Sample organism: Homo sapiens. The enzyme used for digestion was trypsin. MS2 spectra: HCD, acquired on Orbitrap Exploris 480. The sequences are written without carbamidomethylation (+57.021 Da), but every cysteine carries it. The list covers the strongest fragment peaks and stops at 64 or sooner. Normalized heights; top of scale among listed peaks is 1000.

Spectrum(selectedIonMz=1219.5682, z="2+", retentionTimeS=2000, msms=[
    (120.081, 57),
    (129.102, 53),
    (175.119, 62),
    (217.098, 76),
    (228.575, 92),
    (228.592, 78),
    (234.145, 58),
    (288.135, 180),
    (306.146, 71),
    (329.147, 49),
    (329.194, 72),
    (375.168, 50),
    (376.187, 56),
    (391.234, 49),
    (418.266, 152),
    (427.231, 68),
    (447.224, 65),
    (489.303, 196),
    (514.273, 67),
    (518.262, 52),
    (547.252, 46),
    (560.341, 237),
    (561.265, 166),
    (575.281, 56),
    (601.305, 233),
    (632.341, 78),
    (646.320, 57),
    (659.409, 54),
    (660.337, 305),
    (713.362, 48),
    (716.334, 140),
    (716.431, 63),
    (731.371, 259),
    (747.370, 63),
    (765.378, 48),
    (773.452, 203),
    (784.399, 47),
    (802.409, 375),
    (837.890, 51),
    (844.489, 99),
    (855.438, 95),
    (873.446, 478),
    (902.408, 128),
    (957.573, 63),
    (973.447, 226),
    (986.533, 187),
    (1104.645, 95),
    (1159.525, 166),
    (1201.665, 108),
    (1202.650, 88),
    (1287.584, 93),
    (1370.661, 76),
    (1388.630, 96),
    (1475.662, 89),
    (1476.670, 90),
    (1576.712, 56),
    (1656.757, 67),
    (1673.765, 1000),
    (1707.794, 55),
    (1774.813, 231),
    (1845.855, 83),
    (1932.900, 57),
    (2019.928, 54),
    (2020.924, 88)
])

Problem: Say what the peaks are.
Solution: 175.119 -> y1 | 329.194 -> y3 | 514.273 -> y5 | 601.305 -> y6 | 716.334 -> y7 | 902.408 -> y8 | 973.447 -> y9 | 1159.525 -> y10 | 1287.584 -> y11 | 1388.630 -> y12 | 1475.662 -> y13 | 1576.712 -> y14 | 1673.765 -> y15 | 1774.813 -> y16 | 1845.855 -> y17 | 1932.900 -> y18 | 2019.928 -> y19 | 306.146 -> b3 | 765.378 -> b8 | 1656.757 -> y15-17 | 217.098 -> b2-18 | 288.135 -> b3-18 | 575.281 -> b6-18 | 646.320 -> b7-18 | 747.370 -> b8-18 | 120.081 -> imm(F) | 1476.670 -> y13+i | 2020.924 -> y19+i

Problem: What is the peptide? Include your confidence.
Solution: FSALSSATPTSTQWAWDSGQGPR, very strong

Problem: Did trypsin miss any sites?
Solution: None present.